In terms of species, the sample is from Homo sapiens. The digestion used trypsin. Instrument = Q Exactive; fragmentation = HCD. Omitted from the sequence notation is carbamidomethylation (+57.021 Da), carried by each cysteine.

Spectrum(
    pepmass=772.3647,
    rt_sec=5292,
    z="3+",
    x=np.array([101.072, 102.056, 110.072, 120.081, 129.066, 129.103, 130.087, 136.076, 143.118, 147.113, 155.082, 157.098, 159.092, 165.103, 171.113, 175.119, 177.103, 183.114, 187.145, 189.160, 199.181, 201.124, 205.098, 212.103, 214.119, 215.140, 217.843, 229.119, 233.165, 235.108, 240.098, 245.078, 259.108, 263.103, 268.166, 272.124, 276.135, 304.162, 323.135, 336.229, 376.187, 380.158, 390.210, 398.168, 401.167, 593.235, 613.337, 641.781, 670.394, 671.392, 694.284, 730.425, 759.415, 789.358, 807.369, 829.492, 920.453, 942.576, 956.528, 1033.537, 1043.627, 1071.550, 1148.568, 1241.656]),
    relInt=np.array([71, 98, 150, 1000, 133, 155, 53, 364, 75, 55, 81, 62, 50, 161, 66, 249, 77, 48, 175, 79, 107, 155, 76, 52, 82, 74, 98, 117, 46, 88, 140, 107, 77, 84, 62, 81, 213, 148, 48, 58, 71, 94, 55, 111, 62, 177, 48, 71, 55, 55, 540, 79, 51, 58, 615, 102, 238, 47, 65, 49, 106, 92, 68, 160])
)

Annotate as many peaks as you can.
- 175.119: y1
- 304.162: y2
- 593.235: y4
- 694.284: y5
- 807.369: y6
- 920.453: y7
- 1033.537: y8
- 1148.568: y9
- 276.135: b2
- 641.781: b9^2
- 789.358: y6-18
- 259.108: b2-17
- 187.145: int LT-28
- 201.124: int DL-28
- 215.140: int LT
- 229.119: int DL
- 235.108: int FD-28
- 263.103: int FD
- 376.187: int DLF
- 101.072: Q immonium
- 102.056: E immonium
- 120.081: F immonium

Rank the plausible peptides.
FQNCK(+114.04)DLFDLILTCEER
Reliability: confident
Likely interfering peptide: GVDEVTIVNILTNR/2 at m/z 771.93, with b2 157.098, b3 272.124, y3 390.210, b4 401.167, y6 730.425, y7 829.492, y8 942.576, y9 1043.627